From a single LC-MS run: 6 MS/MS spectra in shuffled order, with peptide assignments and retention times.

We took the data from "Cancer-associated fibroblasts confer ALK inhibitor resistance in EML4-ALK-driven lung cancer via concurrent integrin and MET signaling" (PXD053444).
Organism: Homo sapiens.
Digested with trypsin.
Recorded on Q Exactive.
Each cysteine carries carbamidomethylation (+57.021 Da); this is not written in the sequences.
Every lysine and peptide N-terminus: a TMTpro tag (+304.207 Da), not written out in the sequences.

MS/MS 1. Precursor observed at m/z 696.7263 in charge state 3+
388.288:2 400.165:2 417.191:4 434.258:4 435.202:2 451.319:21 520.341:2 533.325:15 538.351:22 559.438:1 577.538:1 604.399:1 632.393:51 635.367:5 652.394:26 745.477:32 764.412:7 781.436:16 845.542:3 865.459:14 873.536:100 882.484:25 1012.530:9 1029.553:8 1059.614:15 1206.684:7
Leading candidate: EVVLQWFTENSK, 0.99
Ions assigned:
  873.536 b5
  632.393 b3
  745.477 b4
  652.394 y3
  882.484 y5
  538.351 y2
  451.319 y1
  781.436 y4
  533.325 b2
  1059.614 b6
  865.459 y5-NH3
  1012.530 y6-NH3
  1029.553 y6
  1206.684 b7
  764.412 y4-NH3
  635.367 y3-NH3
  434.258 b1
  417.191 int WFT-H2O
  845.542 a5
  520.341 y2-H2O
  435.202 int WFT
  604.399 a3
Eluted at 75.9 min

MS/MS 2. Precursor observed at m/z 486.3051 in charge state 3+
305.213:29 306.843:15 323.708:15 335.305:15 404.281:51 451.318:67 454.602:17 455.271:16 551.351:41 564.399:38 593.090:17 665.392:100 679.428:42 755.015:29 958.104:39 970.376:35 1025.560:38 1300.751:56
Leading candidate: VFNIDLK, 0.99
Ions assigned:
  665.392 b3
  451.318 y1
  404.281 b1
  679.428 y3
  551.351 b2
  564.399 y2
  305.213 cleaved tag
Eluted at 65.0 min

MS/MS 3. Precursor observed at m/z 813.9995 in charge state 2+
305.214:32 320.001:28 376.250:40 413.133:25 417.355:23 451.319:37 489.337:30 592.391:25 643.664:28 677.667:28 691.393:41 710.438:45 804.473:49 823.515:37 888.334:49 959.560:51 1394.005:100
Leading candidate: ALSDLISATK, 0.99
Ions assigned:
  804.473 b5
  710.438 y4
  691.393 b4
  376.250 b1
  451.319 y1
  823.515 y5
  305.214 cleaved tag
  489.337 b2
Eluted at 65.7 min

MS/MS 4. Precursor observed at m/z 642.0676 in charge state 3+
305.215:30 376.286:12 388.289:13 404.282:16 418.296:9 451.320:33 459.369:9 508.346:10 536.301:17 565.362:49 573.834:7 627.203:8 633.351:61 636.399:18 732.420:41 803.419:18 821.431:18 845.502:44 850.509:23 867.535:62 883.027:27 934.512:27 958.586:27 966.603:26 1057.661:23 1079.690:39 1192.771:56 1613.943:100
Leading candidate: VNDVLIVPYRK, 0.99
Ions assigned:
  867.535 y4
  633.351 b3
  1192.771 y7
  845.502 b5
  732.420 b4
  1079.690 y6
  451.320 y1
  305.215 cleaved tag
  958.586 b6
  966.603 y5
  1057.661 b7
  850.509 y4-NH3
  404.282 b1
  376.286 a1
Eluted at 56.0 min

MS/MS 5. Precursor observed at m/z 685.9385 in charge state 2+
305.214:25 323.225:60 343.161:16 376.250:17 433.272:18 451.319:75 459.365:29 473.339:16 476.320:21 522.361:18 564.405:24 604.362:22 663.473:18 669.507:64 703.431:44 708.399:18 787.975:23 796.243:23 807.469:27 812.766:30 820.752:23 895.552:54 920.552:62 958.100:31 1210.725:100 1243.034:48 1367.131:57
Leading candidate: GAFGAVIK, 0.95
Ions assigned:
  451.319 y1
  920.552 b7
  807.469 b6
  305.214 cleaved tag
  564.405 y2
  433.272 b2
  663.473 y3
  708.399 b5
Eluted at 53.7 min

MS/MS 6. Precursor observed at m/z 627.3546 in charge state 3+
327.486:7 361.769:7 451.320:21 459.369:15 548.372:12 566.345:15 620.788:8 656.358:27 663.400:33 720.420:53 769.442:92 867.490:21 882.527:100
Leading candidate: TSYIIMFGPDK, 0.99
Ions assigned:
  882.527 b5
  769.442 b4
  720.420 y4
  663.400 y3
  656.358 b3
  867.490 y5
  451.320 y1
  566.345 y2
Eluted at 68.2 min